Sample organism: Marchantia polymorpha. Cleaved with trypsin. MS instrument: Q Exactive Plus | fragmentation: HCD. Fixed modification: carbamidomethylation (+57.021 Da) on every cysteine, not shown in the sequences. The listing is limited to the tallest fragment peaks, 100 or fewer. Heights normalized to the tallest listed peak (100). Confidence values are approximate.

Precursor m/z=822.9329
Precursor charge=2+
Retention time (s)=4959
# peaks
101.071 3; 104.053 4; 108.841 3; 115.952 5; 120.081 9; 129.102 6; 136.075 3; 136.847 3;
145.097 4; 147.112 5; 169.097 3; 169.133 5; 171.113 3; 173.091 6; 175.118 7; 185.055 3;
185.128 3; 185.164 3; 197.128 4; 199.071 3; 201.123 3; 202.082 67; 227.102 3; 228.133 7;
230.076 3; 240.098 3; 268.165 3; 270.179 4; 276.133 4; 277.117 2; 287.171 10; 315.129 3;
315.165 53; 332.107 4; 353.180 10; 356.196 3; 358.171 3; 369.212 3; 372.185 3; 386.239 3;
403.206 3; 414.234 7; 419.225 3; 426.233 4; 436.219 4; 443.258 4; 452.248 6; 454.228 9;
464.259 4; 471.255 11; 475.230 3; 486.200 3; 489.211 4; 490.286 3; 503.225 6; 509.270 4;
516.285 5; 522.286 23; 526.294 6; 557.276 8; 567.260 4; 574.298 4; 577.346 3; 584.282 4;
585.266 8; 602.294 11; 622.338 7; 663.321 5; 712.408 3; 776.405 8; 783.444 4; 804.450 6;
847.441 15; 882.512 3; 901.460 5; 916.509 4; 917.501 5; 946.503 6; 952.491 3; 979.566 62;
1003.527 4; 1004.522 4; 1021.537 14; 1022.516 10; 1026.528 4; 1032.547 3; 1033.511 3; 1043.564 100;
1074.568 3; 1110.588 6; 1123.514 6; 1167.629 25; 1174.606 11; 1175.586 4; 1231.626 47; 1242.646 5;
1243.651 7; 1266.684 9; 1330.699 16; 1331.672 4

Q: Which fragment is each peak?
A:
y1	175.118
y3	403.206
y4	516.285
y5	663.321
y6	776.405
y7	847.441
y8	946.503
y9	1043.564
y9(2+)	522.286
y10	1174.606
y11	1231.626
y12	1330.699
b2	202.082
b3	315.165
b4	414.234
b5	471.255
b6	602.294
b12	1242.646
y6-CH4SO	712.408
y7-CH4SO	783.444
y8-CH4SO	882.512
y9-CH4SO	979.566
y9-NH3	1026.528
y9-CH4SO(2+)	490.286
y11-CH4SO	1167.629
b2-NH3	185.055
b5-NH3	454.228
b6-H2O	584.282
b6-NH3	585.266
a3	287.171
a4	386.239
a5	443.258
a6	574.298
PV-CO internal	169.133
VA internal	171.113
AL internal	185.128
PV internal	197.128
NI internal	228.133
PVA internal	268.165
IVG internal	270.179
M[+15.9949]LNN internal	489.211
Imm-M	104.053
b12+i	1243.651

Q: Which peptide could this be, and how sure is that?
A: SNIVGMPVALM[+15.9949]LNNR
P(correct): 99%
Other contenders: -

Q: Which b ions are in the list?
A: b2, b3, b4, b5, b6 and b12.